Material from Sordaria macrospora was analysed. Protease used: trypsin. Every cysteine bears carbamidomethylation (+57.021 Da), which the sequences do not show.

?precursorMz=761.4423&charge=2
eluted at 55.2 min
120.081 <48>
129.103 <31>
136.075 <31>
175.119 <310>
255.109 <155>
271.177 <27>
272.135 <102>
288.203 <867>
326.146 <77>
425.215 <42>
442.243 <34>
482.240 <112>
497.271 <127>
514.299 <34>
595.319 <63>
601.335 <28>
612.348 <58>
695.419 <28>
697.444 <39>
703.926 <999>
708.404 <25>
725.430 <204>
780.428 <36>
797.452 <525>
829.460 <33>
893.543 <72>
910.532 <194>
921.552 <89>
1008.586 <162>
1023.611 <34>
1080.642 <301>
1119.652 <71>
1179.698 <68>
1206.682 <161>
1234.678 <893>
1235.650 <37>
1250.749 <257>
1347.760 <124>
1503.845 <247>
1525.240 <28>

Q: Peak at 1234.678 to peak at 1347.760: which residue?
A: Observed difference: 113.082. Matching residue: leucine or isoleucine (L/I). Residue mass: 113.084.

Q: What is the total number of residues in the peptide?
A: A total of 14 residues.

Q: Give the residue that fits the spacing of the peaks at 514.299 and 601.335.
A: The observed gap, 87.036, agrees with the residue mass of serine (S), 87.032.

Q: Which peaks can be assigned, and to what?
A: y1 = 175.119, b2-NH3 = 255.109, y2-NH3 = 271.177, b2 = 272.135, y2 = 288.203, b3-NH3 = 326.146, b4-NH3 = 425.215, b4 = 442.243, b5-NH3 = 482.240, y4-NH3 = 497.271, y4 = 514.299, b6-NH3 = 595.319, y5 = 601.335, b6 = 612.348, y13-NH3++ = 695.419, y13++ = 703.926, b7-NH3 = 708.404, b7 = 725.430, y7-NH3 = 780.428, y7 = 797.452, y8 = 910.532, b9 = 921.552, b10 = 1008.586, y9 = 1023.611, y10 = 1080.642, y11 = 1179.698, a12 = 1206.682, b12 = 1234.678, y12 = 1250.749, b13 = 1347.760

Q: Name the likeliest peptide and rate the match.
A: DRAVGIIPVSPEIR [secure, 99%]

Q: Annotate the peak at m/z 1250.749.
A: m/z 1250.749 is y12: the last 12 residues (AVGIIPVSPEIR), charge 1+.

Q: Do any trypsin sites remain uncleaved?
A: 1; cleavage was missed after R2.

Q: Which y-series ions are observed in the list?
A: y1, y2, y4, y5, y7, y8, y9, y10, y11, y12 and y13.

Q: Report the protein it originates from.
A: IMP-specific 5'-nucleotidase 1 (SMACR_05391, A0A8S8ZNF0), residues 298 to 311.